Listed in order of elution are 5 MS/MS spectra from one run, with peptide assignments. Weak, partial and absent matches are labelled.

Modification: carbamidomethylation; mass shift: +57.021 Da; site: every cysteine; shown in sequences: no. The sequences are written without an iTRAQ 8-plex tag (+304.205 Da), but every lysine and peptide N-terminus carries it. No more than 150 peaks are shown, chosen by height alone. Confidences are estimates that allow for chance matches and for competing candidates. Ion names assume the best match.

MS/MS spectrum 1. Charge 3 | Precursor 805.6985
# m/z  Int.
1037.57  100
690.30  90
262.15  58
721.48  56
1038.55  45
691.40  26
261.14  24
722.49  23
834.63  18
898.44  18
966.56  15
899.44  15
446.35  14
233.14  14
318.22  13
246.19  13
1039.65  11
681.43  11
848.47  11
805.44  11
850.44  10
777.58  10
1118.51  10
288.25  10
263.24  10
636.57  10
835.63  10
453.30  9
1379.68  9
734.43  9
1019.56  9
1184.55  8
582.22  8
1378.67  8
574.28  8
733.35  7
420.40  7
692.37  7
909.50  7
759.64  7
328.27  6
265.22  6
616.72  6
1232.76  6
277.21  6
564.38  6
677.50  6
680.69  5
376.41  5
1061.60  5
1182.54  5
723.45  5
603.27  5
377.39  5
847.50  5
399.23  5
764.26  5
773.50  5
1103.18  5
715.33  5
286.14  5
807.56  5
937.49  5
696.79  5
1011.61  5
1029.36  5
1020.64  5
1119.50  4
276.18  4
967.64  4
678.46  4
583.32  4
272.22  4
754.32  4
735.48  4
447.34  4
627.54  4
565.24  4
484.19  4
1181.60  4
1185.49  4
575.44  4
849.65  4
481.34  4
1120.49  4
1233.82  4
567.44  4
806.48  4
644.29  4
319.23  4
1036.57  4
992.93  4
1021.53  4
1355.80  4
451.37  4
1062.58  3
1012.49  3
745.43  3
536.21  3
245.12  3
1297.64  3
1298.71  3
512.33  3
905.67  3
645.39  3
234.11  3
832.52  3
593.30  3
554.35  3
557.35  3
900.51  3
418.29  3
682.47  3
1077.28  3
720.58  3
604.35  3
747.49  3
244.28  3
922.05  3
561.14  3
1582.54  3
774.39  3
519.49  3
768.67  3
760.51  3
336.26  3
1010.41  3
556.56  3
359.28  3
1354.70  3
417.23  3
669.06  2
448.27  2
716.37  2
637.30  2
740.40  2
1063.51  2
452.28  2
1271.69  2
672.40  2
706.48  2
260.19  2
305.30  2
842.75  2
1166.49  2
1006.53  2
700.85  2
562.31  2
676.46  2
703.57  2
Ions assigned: 262.15 y2 | 898.44 y7 | 1118.51 y9 | 1378.67 y11 | 567.44 b2 | 681.43 b3 | 909.50 b5 | 966.56 b6 | 1037.57 b7 | 1297.64 b9 | 1354.70 b10 | 1019.56 b7-H2O | 682.47 b3 isotope | 967.64 b6 isotope | 1038.55 b7 isotope | 1119.50 y9 isotope | 1298.71 b9 isotope
Putative peptide: DFNLDGAPYGYTP(+15.99)FCDSR (65%) or another sequence or form (35%)

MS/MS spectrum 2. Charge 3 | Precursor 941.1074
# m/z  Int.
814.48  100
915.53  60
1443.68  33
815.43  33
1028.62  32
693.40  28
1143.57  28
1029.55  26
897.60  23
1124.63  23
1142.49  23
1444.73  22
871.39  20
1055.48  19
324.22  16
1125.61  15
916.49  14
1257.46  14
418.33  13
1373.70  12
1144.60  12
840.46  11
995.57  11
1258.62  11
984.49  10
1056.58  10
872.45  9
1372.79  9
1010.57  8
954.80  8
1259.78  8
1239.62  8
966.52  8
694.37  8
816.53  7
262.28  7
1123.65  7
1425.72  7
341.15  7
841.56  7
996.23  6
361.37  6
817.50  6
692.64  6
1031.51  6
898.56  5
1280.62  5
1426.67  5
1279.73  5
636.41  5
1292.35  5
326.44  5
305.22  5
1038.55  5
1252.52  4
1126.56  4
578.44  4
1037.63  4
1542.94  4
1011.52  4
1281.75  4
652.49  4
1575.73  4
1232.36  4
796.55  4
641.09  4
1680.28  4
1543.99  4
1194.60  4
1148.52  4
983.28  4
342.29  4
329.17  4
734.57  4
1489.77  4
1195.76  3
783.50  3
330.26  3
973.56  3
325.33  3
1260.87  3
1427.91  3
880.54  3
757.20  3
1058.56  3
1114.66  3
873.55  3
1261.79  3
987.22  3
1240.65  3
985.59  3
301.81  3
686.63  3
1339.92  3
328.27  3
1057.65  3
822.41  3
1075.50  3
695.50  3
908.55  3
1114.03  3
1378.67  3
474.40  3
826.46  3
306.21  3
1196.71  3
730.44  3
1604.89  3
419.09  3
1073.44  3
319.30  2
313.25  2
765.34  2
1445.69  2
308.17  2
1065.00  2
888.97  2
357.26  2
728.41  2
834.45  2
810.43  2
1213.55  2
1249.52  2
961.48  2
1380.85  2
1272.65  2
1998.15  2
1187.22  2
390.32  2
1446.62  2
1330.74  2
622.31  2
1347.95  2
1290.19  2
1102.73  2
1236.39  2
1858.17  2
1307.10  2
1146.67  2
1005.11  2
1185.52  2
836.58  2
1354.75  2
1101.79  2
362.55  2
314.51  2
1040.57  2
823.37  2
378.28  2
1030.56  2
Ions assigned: 262.28 y2 | 361.37 y3 | 474.40 y4 | 814.48 y6 | 915.53 y7 | 1028.62 y8 | 1143.57 y9 | 1257.46 y10 | 1372.79 y11 | 1443.68 y12 | 1065.00 y19++ | 418.33 b1 | 578.44 b2 | 693.40 b3 | 984.49 b6 | 1055.48 b7 | 1142.49 b8 | 1279.73 b9 | 1378.67 b10 | 1280.62 b20++ | 1010.57 y8-H2O | 1239.62 y10-H2O | 822.41 b4-H2O | 966.52 b6-H2O | 1124.63 b8-H2O | 995.57 b16-H2O++ | 390.32 a1 | 840.46 b4 or y14++ | 897.60 b14++ or b5 | 362.55 y3 isotope | 694.37 b3 isotope | 815.43 y6 isotope | 916.49 y7 isotope | 985.59 b6 isotope | 1029.55 y8 isotope | 1056.58 b7 isotope | 1125.61 b8-H2O isotope | 1144.60 y9 isotope | 1258.62 y10 isotope | 1444.73 y12 isotope
Putative peptide: LCDFGSASHVADNDITPY(+79.97)LVSR (98%)
Molecular formula: C112[13C]7H186N32[15N]O42PS

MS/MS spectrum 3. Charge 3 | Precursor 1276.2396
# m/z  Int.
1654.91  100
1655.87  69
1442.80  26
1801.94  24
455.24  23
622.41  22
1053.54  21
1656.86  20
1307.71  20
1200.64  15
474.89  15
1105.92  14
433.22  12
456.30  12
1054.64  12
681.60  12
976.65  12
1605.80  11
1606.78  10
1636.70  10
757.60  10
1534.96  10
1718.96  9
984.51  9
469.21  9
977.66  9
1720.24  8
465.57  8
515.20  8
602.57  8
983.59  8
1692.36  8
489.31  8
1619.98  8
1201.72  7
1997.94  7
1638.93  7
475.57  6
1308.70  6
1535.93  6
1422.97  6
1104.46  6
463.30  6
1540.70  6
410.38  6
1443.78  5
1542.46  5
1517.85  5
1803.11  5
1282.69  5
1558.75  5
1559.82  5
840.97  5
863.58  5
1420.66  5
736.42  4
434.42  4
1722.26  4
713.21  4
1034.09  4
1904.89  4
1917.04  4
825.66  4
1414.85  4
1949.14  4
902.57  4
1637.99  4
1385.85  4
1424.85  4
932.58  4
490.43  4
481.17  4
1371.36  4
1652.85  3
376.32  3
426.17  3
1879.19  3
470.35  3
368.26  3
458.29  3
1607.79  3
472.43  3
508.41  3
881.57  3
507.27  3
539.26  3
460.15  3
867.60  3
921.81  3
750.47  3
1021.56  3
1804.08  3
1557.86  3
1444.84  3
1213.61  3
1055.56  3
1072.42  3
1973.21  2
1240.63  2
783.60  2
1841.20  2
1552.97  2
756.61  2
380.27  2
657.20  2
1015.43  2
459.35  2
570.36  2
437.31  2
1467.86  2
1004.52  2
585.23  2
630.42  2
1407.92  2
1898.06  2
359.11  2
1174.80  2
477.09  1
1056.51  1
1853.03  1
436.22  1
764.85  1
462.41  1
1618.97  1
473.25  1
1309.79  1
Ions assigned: 507.27 y4 | 622.41 y5 | 881.57 y8 | 1053.54 y10 | 1200.64 y11 | 1385.85 y13 | 1442.80 y14 | 1557.86 y15 | 1654.91 y16 | 1801.94 y17 | 1949.14 y18 | 433.22 b1 | 681.60 b3 | 976.65 b6 | 1105.92 b7 | 1307.71 b9 | 1534.96 b11 | 1605.80 b12 | 1718.96 b13 | 1879.19 b14 | 1540.70 y15-NH3 | 1517.85 b11-NH3 | 434.42 b1 isotope | 977.66 b6 isotope | 1054.64 y10 isotope | 1201.72 y11 isotope | 1308.70 b9 isotope | 1443.78 y14 isotope | 1535.93 b11 isotope | 1606.78 b12 isotope | 1655.87 y16 isotope | 1803.11 y17 isotope
Putative peptide: QTFTGHESDINAICFFPN(+0.98)GNAFATGSDDATCR (90%)
Molecular formula: C156[13C]7H240N45[15N]O57S2
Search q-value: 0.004

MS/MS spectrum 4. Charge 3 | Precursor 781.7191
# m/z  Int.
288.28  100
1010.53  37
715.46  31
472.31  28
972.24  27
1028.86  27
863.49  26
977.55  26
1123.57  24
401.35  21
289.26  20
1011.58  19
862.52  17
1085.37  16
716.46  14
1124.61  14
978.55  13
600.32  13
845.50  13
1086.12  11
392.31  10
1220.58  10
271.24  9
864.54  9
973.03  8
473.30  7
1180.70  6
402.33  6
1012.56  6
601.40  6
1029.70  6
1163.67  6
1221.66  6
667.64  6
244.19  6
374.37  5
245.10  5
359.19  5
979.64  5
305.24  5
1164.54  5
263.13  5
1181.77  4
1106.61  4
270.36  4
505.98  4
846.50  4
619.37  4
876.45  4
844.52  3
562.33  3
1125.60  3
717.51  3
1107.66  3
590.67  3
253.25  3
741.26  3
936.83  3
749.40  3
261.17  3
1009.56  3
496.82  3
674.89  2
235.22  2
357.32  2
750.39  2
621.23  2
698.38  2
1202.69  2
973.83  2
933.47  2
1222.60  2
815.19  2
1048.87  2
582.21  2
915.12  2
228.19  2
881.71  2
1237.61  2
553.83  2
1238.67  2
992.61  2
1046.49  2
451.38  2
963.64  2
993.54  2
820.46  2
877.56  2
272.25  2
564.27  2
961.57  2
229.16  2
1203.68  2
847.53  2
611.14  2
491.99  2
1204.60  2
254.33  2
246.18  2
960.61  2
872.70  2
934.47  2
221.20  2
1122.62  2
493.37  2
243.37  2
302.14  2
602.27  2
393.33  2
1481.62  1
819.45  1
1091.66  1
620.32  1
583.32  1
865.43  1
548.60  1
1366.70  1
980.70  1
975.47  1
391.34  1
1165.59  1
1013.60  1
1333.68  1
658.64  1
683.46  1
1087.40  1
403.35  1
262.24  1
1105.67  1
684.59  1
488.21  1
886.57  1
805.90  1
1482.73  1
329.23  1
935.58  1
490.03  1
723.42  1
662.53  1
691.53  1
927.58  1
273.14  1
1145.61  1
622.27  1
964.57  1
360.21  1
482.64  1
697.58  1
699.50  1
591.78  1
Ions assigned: 288.28 y2 | 401.35 y3 | 472.31 y4 | 600.32 y5 | 715.46 y6 | 862.52 y7 | 977.55 y8 | 553.83 y9++ | 1220.58 y11 | 667.64 y12++ | 392.31 b1 | 863.49 b6 | 1010.53 b7 | 1123.57 b8 | 1180.70 b9 | 1237.61 b10 | 972.24 b16++ | 1028.86 b17++ | 1085.37 b18++ | 271.24 y2-NH3 | 844.52 y7-H2O | 674.89 b11-H2O++ | 845.50 y7-NH3 or b6-H2O | 393.33 b1 isotope | 402.33 y3 isotope | 473.30 y4 isotope | 601.40 y5 isotope | 716.46 y6 isotope | 864.54 b6 isotope | 978.55 y8 isotope | 1011.58 b7 isotope | 1124.61 b8 isotope | 1181.77 b9 isotope | 1221.66 y11 isotope | 1238.67 b10 isotope
Putative peptide: STN(-17.03)GDTFLGGEDFDQALLR (65%) or another sequence or form (35%)

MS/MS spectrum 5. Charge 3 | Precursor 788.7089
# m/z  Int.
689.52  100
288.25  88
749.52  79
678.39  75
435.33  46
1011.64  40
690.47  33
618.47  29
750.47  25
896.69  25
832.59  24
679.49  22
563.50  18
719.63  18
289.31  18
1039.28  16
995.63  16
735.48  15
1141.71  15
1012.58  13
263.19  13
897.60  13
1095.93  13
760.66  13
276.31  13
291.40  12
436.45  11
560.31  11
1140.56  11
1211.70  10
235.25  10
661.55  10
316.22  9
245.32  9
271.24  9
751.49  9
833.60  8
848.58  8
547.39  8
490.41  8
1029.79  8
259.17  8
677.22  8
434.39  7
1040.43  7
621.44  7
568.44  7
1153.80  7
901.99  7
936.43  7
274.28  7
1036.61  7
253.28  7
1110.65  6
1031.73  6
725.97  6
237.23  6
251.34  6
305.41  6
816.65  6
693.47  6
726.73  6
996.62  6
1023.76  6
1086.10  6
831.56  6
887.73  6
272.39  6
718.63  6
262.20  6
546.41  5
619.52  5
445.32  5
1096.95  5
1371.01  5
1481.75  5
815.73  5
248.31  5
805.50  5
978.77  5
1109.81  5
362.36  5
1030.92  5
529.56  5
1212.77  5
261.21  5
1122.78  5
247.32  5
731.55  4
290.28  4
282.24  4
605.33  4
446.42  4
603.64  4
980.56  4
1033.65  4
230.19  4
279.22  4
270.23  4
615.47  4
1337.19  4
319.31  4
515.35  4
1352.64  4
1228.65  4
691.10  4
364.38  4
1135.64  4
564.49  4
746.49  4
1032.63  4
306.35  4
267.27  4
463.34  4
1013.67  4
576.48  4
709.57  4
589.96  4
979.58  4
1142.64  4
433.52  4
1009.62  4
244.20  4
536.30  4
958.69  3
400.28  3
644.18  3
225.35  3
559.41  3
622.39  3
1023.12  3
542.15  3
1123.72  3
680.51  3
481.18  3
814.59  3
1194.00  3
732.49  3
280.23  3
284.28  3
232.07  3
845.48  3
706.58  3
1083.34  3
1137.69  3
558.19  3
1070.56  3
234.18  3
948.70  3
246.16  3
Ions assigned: 288.25 y2 | 435.33 y3 | 563.50 y4 | 678.39 y5 | 749.52 y6 | 896.69 y7 | 1011.64 y8 | 1140.56 y9 | 1211.70 y10 | 362.36 b1 | 490.41 b2 | 719.63 b4 | 832.59 b5 | 995.63 b6 | 1153.80 b8 | 1039.28 b16++ | 1095.93 b17++ | 271.24 y2-NH3 | 661.55 y5-NH3 | 576.48 a3 | 436.45 y3 isotope | 564.49 y4 isotope | 679.49 y5 isotope | 750.47 y6 isotope | 833.60 b5 isotope | 897.60 y7 isotope | 996.62 b6 isotope | 1012.58 y8 isotope | 1212.77 y10 isotope
Putative peptide: GQNDLM(+31.99)GTAEDFADQFLR (90%)
Molecular formula: C93[13C]7H154N27[15N]O36S
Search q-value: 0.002
Protein match: Surfeit locus protein 1 (Surf4, A0A8L2UMZ7)

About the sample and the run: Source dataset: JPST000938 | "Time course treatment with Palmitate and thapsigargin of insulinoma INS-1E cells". The sample is from Rattus rattus. Recorded for this sample: material: INS-1E insulinoma cells; strain: INS-1E. Protease for the digest: trypsin. The measurements used LTQ Orbitrap Velos as the mass spectrometer and CID for fragmentation. Low-resolution MS/MS; allow 0.5 m/z on fragment masses.